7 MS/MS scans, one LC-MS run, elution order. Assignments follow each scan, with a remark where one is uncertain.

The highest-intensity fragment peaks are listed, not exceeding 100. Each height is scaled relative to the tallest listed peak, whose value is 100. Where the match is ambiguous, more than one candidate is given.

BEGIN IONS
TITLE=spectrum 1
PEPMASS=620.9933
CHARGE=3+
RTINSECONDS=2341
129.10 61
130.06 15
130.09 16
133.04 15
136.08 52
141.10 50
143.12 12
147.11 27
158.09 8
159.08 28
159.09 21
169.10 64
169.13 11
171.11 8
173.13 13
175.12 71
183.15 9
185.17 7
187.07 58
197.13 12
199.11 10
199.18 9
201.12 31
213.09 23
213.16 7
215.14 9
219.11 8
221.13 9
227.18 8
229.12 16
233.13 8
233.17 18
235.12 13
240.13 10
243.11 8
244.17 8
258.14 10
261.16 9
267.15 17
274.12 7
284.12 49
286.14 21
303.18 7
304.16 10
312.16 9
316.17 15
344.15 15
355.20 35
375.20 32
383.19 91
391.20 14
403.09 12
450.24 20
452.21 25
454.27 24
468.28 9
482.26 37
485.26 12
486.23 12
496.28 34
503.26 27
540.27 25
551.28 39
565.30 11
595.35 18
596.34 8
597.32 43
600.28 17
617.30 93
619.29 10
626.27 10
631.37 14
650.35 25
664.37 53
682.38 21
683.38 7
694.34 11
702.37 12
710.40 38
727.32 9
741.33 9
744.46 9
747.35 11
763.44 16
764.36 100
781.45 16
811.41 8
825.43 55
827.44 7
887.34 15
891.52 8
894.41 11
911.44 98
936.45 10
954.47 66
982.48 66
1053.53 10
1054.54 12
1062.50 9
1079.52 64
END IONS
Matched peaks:
175.12: y1
304.16: y2
375.20: y3
503.26: y4
617.30: y5
764.36: y6
911.44: y7
982.48: y8
1079.52: y9
540.27: y9^2
197.13: b2
312.16: b3
383.19: b4
482.26: b5
595.35: b6
682.38: b7
781.45: b8
158.09: y1-NH3
486.23: y4-NH3
600.28: y5-NH3
747.35: y6-NH3
894.41: y7-NH3
1062.50: y9-NH3
664.37: b7-H2O
763.44: b8-H2O
169.13: a2
355.20: a4
454.27: a5
284.12: int(PDA)
286.14: int(DAV)
316.17: int(PAF)
496.28: int(PDAVI)
Rank 1: VPDAVISVPAFFNQAER at M+1
Match confidence: 0.99
Molecular formula: C85H130N22O25
Cleavages seen: 15 of 16

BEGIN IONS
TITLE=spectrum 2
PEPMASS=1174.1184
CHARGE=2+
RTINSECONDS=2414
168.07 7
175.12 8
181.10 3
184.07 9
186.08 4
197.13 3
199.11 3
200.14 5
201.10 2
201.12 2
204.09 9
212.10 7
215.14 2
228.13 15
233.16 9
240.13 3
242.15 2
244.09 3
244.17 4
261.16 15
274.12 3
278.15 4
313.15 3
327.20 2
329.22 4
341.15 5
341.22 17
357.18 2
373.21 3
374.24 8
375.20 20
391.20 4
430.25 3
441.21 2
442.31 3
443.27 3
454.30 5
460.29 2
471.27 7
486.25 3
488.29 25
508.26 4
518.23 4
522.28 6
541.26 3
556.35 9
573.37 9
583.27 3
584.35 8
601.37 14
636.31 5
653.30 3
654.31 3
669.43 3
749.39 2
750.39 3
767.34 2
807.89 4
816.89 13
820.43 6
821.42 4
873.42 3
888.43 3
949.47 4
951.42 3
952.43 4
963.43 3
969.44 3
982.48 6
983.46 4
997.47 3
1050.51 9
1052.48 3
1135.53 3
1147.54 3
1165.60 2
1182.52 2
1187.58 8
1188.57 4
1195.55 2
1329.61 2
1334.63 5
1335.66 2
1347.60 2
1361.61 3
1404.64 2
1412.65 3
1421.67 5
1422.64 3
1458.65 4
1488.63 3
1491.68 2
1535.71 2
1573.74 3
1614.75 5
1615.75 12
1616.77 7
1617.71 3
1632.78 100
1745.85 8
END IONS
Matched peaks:
175.12: y1
508.26: y4
636.31: y5
749.39: y6
820.43: y7
949.47: y8
1050.51: y9
1187.58: y10
1334.63: y11
1421.67: y12
1535.71: y13
1632.78: y14
816.89: y14^2
1745.85: y15
873.42: y15^2
261.16: b2
374.24: b3
488.29: b4
601.37: b5
1404.64: y12-NH3
1614.75: y14-H2O
1615.75: y14-NH3
807.89: y14-H2O^2
471.27: b4-NH3
584.35: b5-NH3
233.16: a2
460.29: a4
573.37: a5
200.14: int(IN-CO)
212.10: int(PN)
228.13: int(IN)
341.22: int(LIN)
454.30: int(LINL)
750.39: y6 M+1
Rank 1: FLINLIPNSFHTEAIQGFER at M+1
Match confidence: 0.99
Molecular formula: C109H164N28O30
Cleavages seen: 16 of 19

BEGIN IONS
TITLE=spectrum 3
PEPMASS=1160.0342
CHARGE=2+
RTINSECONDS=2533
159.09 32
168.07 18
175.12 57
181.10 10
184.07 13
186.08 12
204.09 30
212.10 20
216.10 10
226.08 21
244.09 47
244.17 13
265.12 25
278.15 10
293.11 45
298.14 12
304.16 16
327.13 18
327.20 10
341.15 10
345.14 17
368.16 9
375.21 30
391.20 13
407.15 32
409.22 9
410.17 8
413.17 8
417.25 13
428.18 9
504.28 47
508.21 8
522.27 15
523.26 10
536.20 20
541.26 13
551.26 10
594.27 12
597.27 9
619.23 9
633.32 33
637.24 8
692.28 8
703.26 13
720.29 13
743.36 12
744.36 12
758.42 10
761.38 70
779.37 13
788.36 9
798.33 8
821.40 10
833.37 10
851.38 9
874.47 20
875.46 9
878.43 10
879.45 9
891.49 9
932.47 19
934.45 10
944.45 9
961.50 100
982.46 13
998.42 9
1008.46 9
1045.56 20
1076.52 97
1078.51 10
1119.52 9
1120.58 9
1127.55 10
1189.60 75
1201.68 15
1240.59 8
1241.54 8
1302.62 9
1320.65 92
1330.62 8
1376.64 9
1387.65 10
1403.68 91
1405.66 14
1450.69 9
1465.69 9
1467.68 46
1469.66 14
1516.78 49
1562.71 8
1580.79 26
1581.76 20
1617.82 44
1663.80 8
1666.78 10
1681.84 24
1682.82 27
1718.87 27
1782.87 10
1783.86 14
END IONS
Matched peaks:
175.12: y1
304.16: y2
417.25: y3
504.28: y4
633.32: y5
761.38: y6
874.47: y7
961.50: y8
1076.52: y9
1189.60: y10
1320.65: y11
1467.68: y12
1580.79: y13
1681.84: y14
1782.87: y15
293.11: b2
407.15: b3
536.20: b4
637.24: b5
851.38: b7
998.42: b8
743.36: y6-H2O
744.36: y6-NH3
1302.62: y11-H2O
1403.68: y12-CH4SO
1516.78: y13-CH4SO
1617.82: y14-CH4SO
1663.80: y14-H2O
1718.87: y15-CH4SO
619.23: b5-H2O
720.29: b6-H2O
833.37: b7-H2O
265.12: a2
508.21: a4
216.10: int(EN-CO)
226.08: int(EN-H2O)
244.09: int(EN)
327.13: int(NET-H2O)
345.14: int(NET)
1783.86: y15 M+1
Rank 1: YENETTLM[+15.9949]MLDSIQESLER at M+1
Match confidence: 0.99
Molecular formula: C96H156N24O38S2
Cleavages seen: 17 of 18

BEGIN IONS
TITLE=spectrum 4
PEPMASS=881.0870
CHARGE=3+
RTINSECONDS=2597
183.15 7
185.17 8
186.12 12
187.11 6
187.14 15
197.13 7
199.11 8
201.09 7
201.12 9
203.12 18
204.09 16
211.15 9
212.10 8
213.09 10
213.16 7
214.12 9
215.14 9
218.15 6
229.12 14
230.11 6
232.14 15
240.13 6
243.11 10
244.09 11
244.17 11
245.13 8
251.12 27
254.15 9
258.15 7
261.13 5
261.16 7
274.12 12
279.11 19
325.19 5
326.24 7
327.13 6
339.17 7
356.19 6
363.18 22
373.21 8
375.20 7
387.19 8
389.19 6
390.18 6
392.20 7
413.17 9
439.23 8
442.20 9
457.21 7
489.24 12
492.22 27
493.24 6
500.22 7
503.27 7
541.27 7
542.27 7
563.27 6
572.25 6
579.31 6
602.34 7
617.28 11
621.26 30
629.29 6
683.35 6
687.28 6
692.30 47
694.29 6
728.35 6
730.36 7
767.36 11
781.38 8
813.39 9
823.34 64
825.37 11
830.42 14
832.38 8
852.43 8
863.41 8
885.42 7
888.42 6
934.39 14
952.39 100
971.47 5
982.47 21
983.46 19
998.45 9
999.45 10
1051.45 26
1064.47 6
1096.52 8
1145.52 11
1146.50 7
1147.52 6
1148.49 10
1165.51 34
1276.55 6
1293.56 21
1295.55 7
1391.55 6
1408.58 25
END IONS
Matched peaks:
232.14: y2
363.18: y3
492.22: y4
621.26: y5
692.30: y6
823.34: y7
952.39: y8
1051.45: y9
1165.51: y10
1293.56: y12
1408.58: y13
279.11: b2
392.20: b3
563.27: b5
934.39: y8-H2O
1148.49: y10-NH3
1276.55: y12-NH3
1391.55: y13-NH3
617.28: b6-NH3
730.36: b7-NH3
830.42: b8-H2O
251.12: a2
186.12: int(NV-CO)
187.14: int(LT-CO)
197.13: int(LT-H2O)
201.09: int(AE)
201.12: int(LD-CO)
214.12: int(NV)
215.14: int(LT)
229.12: int(LD)
243.11: int(NGA)
244.09: int(DGA)
356.19: int(LNGA)
373.21: int(TIGT)
387.19: int(GTLD)
Rank 1: FMLNGALTIGTLDGANVEMAEEMGR at M+1
Match confidence: 0.90
Alternative assignments: FMLN[+0.9840]GALTIGTLDGANVEMAEEMGR (confidence 0.05)
Molecular formula: C111H182N30O38S3
Cleavages seen: 14 of 24

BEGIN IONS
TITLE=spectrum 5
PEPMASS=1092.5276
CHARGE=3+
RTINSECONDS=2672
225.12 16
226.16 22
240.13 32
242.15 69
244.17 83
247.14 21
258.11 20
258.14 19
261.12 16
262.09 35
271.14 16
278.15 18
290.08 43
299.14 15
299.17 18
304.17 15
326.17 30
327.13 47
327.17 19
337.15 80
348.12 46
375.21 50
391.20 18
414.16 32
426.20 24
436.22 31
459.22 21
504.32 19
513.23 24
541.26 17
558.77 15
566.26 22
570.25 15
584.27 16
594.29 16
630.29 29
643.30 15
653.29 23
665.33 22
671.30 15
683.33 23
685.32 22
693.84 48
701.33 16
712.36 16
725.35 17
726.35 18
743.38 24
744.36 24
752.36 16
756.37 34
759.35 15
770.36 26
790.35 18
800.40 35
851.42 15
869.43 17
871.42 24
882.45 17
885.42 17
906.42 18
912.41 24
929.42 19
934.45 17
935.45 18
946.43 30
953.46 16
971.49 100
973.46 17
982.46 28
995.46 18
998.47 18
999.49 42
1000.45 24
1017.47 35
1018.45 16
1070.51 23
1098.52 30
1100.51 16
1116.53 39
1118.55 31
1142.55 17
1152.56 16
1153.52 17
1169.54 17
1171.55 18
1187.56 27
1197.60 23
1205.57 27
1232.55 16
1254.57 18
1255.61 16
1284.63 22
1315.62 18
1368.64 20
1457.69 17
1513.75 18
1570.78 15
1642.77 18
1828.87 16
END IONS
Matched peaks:
337.15: y3
436.22: y4
1118.55: y11
1205.57: y12
643.30: b6
790.35: b7
946.43: b9
1017.47: b10
1116.53: b11
1187.56: b12
1315.62: b13
1457.69: b15
1570.78: b16
1100.51: y11-H2O
299.14: b3-H2O
929.42: b9-NH3
953.46: b10-CH4SO
1000.45: b10-NH3
1098.52: b11-H2O
1169.54: b12-H2O
1368.64: b14-H2O
240.13: int(VGT-H2O)
242.15: int(AVA)
258.14: int(VGT)
271.14: int(AQA)
299.17: int(VAQ)
304.17: int(VFG)
327.13: int(PND)
414.16: int(SPND)
630.29: int(PTQM[+15.9949]GV)
Rank 1: NTTPTQM[+15.9949]GVAVAQAALQESGVSPNDVGTVVFGN
Match confidence: 0.90
Molecular formula: C138H223N39O51S
Cleavages seen: 13 of 32

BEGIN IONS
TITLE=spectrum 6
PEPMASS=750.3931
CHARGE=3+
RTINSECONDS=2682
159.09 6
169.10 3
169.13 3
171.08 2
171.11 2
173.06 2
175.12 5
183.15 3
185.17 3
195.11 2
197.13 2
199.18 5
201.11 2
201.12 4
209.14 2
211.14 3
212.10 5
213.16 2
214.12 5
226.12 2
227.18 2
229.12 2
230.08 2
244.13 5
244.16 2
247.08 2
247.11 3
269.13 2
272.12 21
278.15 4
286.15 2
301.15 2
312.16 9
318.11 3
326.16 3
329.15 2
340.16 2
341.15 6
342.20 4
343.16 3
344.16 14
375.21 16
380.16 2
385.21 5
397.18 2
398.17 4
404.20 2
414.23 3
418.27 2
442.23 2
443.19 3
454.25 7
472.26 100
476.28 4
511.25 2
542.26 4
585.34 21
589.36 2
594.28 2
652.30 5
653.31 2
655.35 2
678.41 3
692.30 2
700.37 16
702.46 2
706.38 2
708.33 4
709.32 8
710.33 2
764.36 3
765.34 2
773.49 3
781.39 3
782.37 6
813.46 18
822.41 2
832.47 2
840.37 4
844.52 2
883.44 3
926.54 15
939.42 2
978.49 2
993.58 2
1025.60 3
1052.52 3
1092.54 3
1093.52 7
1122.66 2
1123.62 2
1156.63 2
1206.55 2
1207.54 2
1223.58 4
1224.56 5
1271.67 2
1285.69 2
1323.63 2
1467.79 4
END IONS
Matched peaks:
278.15: y2
375.21: y3
472.26: y4
585.34: y5
700.37: y6
813.46: y7
926.54: y8
1025.60: y9
1156.63: y10
1271.67: y11
1467.79: y13
173.06: b2
272.12: b3
385.21: b4
442.23: b5
782.37: b8
978.49: b10
1093.52: b11
1224.56: b12
1323.63: b13
454.25: y4-H2O
764.36: b8-H2O
765.34: b8-NH3
1206.55: b12-H2O
1207.54: b12-NH3
244.13: a3
414.23: a5
169.13: int(PV-CO)
171.11: int(LG)
183.15: int(IP-CO)
185.17: int(VL-CO)
195.11: int(PP)
197.13: int(PV)
199.18: int(LL-CO)
201.12: int(LD-CO)
211.14: int(IP)
212.10: int(PN)
213.16: int(VL)
227.18: int(LL)
229.12: int(LD)
247.08: int(DM)
269.13: int(GPN)
312.16: int(PVD)
326.16: int(PPM)
341.15: int(PNQ[+0.9840])
342.20: int(LLD)
398.17: int(GPNQ[+0.9840])
542.26: int(PVDMV)
652.30: int(PNQ[+0.9840]PVD)
655.35: int(PVDMVL)
Rank 1: GDVLGPNQ[+0.9840]PVDMVLLDIPPMK
Match confidence: 0.65
Alternative assignments: GDVLGPN[+0.9840]QPVDMVLLDIPPMK (confidence 0.35)

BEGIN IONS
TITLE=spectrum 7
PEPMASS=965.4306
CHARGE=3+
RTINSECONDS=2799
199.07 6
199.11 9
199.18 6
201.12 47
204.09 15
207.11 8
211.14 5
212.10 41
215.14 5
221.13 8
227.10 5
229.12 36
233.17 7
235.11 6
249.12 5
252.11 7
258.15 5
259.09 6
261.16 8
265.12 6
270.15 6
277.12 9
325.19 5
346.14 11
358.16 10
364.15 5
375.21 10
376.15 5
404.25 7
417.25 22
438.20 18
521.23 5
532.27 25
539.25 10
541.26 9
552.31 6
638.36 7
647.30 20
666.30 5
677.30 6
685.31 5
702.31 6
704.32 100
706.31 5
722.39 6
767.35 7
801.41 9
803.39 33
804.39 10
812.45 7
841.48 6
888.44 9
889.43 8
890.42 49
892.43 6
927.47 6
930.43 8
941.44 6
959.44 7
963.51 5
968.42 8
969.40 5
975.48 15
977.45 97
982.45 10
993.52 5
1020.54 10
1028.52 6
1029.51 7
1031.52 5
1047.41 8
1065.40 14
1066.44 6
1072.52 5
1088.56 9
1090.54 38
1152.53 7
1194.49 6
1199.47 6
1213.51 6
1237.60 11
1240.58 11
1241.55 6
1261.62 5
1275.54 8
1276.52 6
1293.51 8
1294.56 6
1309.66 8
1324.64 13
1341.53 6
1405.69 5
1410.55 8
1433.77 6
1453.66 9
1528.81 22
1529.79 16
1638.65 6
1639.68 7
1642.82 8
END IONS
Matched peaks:
417.25: y3
532.27: y4
647.30: y5
704.32: y6
803.39: y7
890.42: y8
977.45: y9
1090.54: y10
1237.60: y11
1324.64: y12
1453.66: y13
229.12: b2
666.30: b6
767.35: b7
930.43: b8
1293.51: b11
1072.52: y10-H2O
1275.54: b11-H2O
1276.52: b11-NH3
1638.65: b14-H2O
201.12: a2
959.44: parent-NH3^3
199.11: int(PE-CO)
212.10: int(PN)
221.13: int(TF-CO)
227.10: int(PE)
233.17: int(FL-CO)
249.12: int(TF)
261.16: int(FL)
265.12: int(TY)
277.12: int(FE)
346.14: int(DTF-H2O)
358.16: int(DLE)
364.15: int(DTF)
438.20: int(PNPE)
539.25: int(PNPET)
702.31: int(PNPETY)
Rank 1: EVPNPETYM[+15.9949]DTFESFLSSVGDDLER at M+1
Match confidence: 0.95
Molecular formula: C125H185N29O48S
Cleavages seen: 16 of 24

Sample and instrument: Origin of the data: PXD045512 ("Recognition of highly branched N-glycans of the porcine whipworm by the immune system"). The sample derives from Trichuris suis. The study characterises N-glycans of the porcine whipworm Trichuris suis and tests their recognition by lectins, C-reactive protein and infected pig sera using a natural glycan microarray. The deposited LC-MS/MS run is a proteomic identification of a selected SDS-PAGE gel band from worm material. SDS-PAGE band excised, reduced, alkylated, in-gel trypsin digestion; nano-LC on Acclaim PepMap C18 (25 cm) with acetonitrile/formic acid gradient; Q Exactive HF Orbitrap, positive mode, top-10 HCD data-dependent acquisition. Proteolysis was carried out with trypsin.